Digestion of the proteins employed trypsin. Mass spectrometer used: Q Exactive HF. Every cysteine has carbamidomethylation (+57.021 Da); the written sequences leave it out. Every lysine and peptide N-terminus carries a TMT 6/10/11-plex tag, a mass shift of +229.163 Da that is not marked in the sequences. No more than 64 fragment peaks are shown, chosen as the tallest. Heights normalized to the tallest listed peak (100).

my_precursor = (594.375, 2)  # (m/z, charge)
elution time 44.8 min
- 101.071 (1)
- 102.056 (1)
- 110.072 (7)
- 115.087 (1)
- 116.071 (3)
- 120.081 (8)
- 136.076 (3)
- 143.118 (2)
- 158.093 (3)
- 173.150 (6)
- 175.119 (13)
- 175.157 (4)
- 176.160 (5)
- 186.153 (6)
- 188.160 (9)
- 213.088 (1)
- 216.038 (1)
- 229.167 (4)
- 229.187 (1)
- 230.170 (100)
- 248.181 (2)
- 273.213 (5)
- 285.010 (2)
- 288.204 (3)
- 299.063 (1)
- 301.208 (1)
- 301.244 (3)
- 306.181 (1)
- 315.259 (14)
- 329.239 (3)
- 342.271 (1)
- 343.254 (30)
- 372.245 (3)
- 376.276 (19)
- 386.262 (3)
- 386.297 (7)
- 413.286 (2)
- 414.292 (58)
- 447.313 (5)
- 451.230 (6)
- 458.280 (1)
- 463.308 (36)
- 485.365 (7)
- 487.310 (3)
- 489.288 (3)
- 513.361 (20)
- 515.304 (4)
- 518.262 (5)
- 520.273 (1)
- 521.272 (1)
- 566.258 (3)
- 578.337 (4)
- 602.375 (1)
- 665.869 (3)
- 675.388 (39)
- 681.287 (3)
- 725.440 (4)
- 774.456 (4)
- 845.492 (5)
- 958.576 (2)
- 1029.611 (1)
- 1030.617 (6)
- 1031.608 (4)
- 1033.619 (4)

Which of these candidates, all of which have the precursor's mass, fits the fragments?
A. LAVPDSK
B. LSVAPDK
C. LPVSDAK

Answer: A

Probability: 0.99
Assigned peaks:
213.088  PD internal
230.170  intact tag
315.259  a1
343.254  b1
376.276  y1
386.297  a2
414.292  b2
463.308  y2
485.365  a3
513.361  b3
578.337  y3
675.388  y4
725.440  b5
774.456  y5
845.492  y6